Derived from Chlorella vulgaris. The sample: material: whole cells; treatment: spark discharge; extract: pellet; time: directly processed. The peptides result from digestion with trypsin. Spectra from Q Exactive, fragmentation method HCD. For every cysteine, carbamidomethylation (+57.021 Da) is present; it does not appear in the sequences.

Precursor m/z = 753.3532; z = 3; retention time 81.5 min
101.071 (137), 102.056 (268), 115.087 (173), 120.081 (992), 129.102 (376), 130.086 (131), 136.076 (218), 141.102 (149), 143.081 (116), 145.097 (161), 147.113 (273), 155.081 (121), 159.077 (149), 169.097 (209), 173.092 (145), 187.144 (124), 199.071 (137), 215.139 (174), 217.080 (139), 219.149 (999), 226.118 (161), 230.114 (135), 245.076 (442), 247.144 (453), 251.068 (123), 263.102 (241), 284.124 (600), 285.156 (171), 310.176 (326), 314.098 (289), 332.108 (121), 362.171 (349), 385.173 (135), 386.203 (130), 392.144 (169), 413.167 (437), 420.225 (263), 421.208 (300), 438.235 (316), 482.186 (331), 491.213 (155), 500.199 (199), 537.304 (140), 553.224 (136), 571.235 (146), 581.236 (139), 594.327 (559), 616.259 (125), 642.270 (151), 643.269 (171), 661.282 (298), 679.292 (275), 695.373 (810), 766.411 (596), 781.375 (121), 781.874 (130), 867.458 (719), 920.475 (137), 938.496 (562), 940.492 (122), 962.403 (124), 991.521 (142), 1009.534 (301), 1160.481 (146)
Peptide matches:
#1 VFDESTPADESAAATATGVQYK (99%)
Chemical formula: C97H148N24O38
Error: -0.4 ppm
Matched intensity: 89%
Cleavages seen: 15 of 21
From protein: Starch synthase, chloroplastic/amyloplastic (D9Q98_001920, A0A9D4TWM7)
Taxon: Chlorella vulgaris
Order not shown by the fragments: V1-F2, S5-T6, P7-D9, E10-A12
Interpreted peaks: {"imm(Q)": 101.071, "imm(E)": 102.056, "internal AA-CO": 115.087, "imm(F)": 120.081, "y1-H2O+": 129.102, "y1-NH3+": 130.086, "imm(Y)": 136.076, "internal PA-CO": 141.102, "internal AA": 143.081, "internal AT-CO": 145.097, "y1+": 147.113, "internal AT-H2O": 155.081, "internal SA": 159.077, "internal PA": 169.097, "internal AT": 173.092, "internal ES-H2O": 199.071, "internal ES": 217.080, "a2+": 219.149, "internal SAA": 230.114, "internal DE": 245.076, "b2+": 247.144, "internal FD": 263.102, "internal PAD": 284.124, "internal GVQ": 285.156, "y2+": 310.176, "internal DES-H2O": 314.098, "internal DES": 332.108, "b3+": 362.171, "internal TPAD": 385.173, "internal TGVQ": 386.203, "internal FDE": 392.144, "internal PADE": 413.167, "y3-H2O+": 420.225, "y3-NH3+": 421.208, "y3+": 438.235, "b4+": 491.213, "internal PADES": 500.199, "y4+": 537.304, "internal PADESA": 571.235, "y5+": 594.327, "b6-H2O+": 661.282, "b6+": 679.292, "y6+": 695.373, "y7+": 766.411, "y16-H2O++": 781.375, "y16-NH3++": 781.874, "y8+": 867.458, "y9+": 938.496, "b9+": 962.403, "y10-H2O+": 991.521, "y10+": 1009.534, "b11-H2O+": 1160.481}